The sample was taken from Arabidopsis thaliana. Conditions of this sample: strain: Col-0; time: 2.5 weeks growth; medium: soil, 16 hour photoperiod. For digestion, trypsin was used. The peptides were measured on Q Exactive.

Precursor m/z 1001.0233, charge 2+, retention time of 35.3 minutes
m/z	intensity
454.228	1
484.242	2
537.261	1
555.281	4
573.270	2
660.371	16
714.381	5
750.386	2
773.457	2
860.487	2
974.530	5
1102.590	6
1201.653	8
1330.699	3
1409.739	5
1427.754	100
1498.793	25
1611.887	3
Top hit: unidentified
Neutral mass: 2000.032 Da